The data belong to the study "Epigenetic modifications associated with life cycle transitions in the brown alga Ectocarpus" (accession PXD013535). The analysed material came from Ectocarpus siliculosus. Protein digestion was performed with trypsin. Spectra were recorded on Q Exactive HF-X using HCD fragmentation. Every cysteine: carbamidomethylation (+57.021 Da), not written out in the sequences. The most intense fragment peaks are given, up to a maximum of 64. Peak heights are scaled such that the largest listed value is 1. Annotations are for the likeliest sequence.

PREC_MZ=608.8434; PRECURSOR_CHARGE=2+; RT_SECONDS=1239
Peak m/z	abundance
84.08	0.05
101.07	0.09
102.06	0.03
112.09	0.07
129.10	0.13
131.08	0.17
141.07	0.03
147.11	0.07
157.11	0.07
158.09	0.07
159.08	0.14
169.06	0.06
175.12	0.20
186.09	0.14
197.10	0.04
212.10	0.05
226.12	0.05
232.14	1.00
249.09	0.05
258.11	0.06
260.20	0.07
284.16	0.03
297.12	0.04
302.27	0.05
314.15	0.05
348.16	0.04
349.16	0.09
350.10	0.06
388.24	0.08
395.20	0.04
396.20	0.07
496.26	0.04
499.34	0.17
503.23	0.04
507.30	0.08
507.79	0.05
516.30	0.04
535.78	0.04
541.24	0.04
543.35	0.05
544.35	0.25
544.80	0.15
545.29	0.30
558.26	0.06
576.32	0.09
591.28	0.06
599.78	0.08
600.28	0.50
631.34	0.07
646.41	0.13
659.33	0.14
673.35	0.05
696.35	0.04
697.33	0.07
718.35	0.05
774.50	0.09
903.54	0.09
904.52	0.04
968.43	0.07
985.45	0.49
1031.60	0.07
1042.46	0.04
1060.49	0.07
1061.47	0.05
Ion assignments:
147.11,y1
499.34,y4
646.41,y5
774.50,y6
903.54,y7
1031.60,y8
516.30,y8++
186.09,b2
314.15,b3
718.35,b6
535.78,b9++
129.10,y1-H2O
507.30,y8-H2O++
507.79,y8-NH3++
169.06,b2-NH3
297.12,b3-NH3
158.09,a2
84.08,imm K-NH3
101.07,imm Q
102.06,imm E
112.09,imm R-NH3
Candidate peptides:
1) GQQEKFPVRK, probability 99%
Elemental formula: C54H89N17O15 | Theoretical neutral mass: 1215.6724 Da | Error: -0.1 ppm | Intensity explained: 24% | Bond coverage: 6 of 9 | Protein's organism: Ectocarpus siliculosus | Measured neutral mass: 1215.672 Da | Stretches of unproven order: G1-Q2, P7-R9
Likely interfering peptide: RGGPQYPNDGR (2+), giving y1 175.12, y2 232.14, y5 558.26, b6 659.33, b9 985.45, y10 1060.49